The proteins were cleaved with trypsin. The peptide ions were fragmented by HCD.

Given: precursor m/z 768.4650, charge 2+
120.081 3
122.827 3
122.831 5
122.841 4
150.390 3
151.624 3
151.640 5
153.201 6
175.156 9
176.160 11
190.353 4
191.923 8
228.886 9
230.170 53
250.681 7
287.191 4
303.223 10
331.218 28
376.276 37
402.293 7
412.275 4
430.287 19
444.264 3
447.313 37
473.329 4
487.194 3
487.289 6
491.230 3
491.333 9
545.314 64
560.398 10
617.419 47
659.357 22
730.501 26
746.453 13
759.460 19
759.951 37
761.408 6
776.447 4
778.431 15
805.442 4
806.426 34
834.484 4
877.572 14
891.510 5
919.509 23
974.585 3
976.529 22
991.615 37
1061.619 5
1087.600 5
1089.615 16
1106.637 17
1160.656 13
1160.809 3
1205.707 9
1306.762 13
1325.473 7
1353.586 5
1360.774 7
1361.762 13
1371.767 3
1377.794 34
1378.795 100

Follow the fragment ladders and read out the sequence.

The precursor m/z of 768.4650 at charge 2+ translates to a neutral mass of 1534.915 Da.

Stepping through the y ions from the C-terminus, beginning from water plus a proton (19.018):
y1 376.276: +357.258 = K(+229.16)
y2 447.313: +71.037 = A
y3 560.398: +113.085 = L/I
y4 617.419: +57.021 = G
y5 730.501: +113.082 = L/I
y6 877.572: +147.071 = F
y7 991.615: +114.043 = N
y8 1106.637: +115.022 = D
y9 1205.707: +99.070 = V
Remaining mass between the last y ion and MH+: 330.22 = T with the terminal +229.16

b-ion series, N-terminus onward, starting at 1.007 (a proton):
b1 331.218: +330.211 = T with the terminal +229.16
b2 430.287: +99.069 = V
b3 545.314: +115.027 = D
b4 659.357: +114.043 = N
b5 806.426: +147.069 = F
b6 919.509: +113.083 = L/I
b7 976.529: +57.020 = G
b8 1089.615: +113.086 = L/I
b9 1160.656: +71.041 = A
Beyond the last b ion, up to the whole peptide (MH+, less water): 357.26 = K(+229.16)

The matching sequence is (tmt)-TVDNFIGLAK(tmt), which has a calculated mass of 1534.912 Da. Telling L from I takes more than these masses.

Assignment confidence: near certain, 99%
What each peak is: 120.081 is immonium F | 230.170 is tag ion | 303.223 is a1 | 331.218 is b1 | 376.276 is y1 | 402.293 is a2 | 412.275 is b2-H2O | 430.287 is b2 | 447.313 is y2 | 545.314 is b3 | 560.398 is y3 | 617.419 is y4 | 659.357 is b4 | 730.501 is y5 | 759.460 is precursor-H2O^2 | 759.951 is precursor-NH3^2 | 778.431 is a5 | 806.426 is b5 | 877.572 is y6 | 891.510 is a6 | 919.509 is b6 | 974.585 is y7-NH3 | 976.529 is b7 | 991.615 is y7 | 1061.619 is a8 | 1089.615 is b8 | 1106.637 is y8 | 1160.656 is b9 | 1205.707 is y9